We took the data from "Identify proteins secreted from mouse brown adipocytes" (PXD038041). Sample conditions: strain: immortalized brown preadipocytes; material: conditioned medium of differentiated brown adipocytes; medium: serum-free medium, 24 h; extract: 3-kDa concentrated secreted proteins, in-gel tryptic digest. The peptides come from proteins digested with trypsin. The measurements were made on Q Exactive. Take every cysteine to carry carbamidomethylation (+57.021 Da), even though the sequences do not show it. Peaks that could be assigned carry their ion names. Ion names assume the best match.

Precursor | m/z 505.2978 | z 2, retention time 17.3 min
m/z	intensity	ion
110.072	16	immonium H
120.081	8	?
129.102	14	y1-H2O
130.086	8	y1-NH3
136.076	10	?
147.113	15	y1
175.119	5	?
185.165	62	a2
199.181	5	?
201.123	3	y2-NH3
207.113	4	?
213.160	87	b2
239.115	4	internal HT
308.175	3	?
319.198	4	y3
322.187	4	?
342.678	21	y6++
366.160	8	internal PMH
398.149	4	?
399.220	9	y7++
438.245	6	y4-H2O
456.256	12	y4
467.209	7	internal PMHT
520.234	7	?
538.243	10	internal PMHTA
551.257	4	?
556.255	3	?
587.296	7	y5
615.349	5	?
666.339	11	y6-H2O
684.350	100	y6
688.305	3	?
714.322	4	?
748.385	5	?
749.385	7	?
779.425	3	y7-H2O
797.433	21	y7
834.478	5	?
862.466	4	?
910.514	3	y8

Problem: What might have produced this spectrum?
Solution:
- VLIPMHTAK: 0.99